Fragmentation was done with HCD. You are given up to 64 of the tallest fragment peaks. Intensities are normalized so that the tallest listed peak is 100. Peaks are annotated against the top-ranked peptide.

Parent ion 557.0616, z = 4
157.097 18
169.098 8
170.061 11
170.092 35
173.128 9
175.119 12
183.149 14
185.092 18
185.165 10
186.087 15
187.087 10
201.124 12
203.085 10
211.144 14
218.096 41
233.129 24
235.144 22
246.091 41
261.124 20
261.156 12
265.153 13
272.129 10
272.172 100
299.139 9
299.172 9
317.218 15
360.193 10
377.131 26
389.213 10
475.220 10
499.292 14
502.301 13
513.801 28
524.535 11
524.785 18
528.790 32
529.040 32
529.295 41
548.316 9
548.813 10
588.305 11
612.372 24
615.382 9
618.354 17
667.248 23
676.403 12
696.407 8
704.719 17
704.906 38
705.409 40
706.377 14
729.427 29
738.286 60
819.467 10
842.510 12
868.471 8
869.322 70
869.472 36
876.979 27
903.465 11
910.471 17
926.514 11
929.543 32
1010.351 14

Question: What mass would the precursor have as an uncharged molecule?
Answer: That works out to 2224.217 Da: (m/z − 1.00728) × 4.

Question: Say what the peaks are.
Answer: [(183.149, "a2"), (211.144, "b2"), (265.153, "y5^2+"), (299.172, "int(GQL)"), (317.218, "y3"), (360.193, "int(PYV)"), (475.220, "int(PYVD)"), (499.292, "y9^2+"), (528.790, "y19^4+"), (529.040, "y19^4+ iso1"), (529.295, "y5"), (588.305, "b5"), (612.372, "y11^2+"), (676.403, "y12^2+"), (696.407, "y13-17^2+"), (704.719, "y19^3+"), (704.906, "y13^2+"), (705.409, "y13^2+ iso1"), (819.467, "y15^2+"), (868.471, "y16-17^2+"), (869.472, "y8"), (876.979, "y16^2+"), (926.514, "y17^2+")]

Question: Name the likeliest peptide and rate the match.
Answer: {"IPYVDTQGQLIKPDKPN[Deamidated]GIK": 0.99}